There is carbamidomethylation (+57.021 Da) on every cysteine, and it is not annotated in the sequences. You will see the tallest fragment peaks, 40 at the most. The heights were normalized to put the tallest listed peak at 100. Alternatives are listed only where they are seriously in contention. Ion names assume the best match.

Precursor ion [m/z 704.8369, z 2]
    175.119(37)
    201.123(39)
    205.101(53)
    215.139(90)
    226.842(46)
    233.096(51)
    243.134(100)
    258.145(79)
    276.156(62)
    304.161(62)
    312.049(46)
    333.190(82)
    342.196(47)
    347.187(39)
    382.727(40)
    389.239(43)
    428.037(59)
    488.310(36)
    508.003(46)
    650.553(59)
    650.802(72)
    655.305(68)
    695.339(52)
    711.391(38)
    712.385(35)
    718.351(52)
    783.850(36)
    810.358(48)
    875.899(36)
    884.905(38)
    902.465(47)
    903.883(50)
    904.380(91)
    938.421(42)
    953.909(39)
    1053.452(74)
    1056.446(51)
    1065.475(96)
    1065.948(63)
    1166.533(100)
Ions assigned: 175.119 is y(1), 304.161 is y(2), 695.339 is y(5), 810.358 is y(6), 938.421 is y(7), 1053.452 is y(8), 1166.533 is y(9), 243.134 is b(2), 215.139 is a(2)
Best hit: IELDQDYIDER - high
Formula: C60H93N15O24 | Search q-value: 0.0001 | Source protein: tRNA/tmRNA (uracil-C(5))-methyltransferase (trmA, P23003) | Residues: 161-171 | Neutral mass: 1407.659 Da

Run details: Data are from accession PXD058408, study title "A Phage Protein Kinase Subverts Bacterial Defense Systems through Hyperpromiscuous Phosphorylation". The sample derives from Escherichia coli. Digested with trypsin. Fragmentation = HCD.